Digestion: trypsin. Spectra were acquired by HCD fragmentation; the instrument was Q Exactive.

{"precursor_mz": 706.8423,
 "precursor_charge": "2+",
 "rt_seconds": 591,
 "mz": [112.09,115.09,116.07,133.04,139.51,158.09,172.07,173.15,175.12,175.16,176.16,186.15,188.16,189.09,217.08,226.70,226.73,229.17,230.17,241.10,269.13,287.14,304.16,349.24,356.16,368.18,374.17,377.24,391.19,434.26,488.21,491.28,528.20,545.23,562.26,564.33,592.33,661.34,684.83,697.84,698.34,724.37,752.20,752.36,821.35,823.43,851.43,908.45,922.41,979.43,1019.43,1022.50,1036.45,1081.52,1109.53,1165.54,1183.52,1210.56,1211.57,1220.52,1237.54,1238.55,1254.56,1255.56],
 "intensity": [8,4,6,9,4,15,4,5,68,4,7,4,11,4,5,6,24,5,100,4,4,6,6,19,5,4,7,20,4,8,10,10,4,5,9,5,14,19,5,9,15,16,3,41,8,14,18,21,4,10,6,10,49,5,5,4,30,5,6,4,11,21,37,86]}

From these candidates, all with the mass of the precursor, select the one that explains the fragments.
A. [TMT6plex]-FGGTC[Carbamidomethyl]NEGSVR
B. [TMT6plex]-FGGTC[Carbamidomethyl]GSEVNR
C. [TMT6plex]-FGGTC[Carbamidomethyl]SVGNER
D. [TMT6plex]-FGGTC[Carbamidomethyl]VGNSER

D = [TMT6plex]-FGGTC[Carbamidomethyl]VGNSER.

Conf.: high, 90%
Assigned peaks: y1 = 175.12; y2 = 304.16; y3 = 391.19; y5 = 562.26; y6 = 661.34; y7 = 821.35; y8 = 922.41; y9 = 979.43; y10 = 1036.45; b1 = 377.24; b2 = 434.26; b3 = 491.28; b4 = 592.33; b5 = 752.36; b6 = 851.43; b7 = 908.45; b8 = 1022.50; b9 = 1109.53; y1-NH3 = 158.09; y2-NH3 = 287.14; y3-NH3 = 374.17; y4-NH3 = 488.21; y5-NH3 = 545.23; y10-NH3 = 1019.43; a1 = 349.24; a4 = 564.33; a5 = 724.37; a6 = 823.43; parent-H2O²⁺ = 697.84; parent-NH3²⁺ = 698.34; GN internal = 172.07; SE-CO internal = 189.09; SE internal = 217.08; R-NH3 immonium = 112.09; C(cam) immonium = 133.04; tag ion = 230.17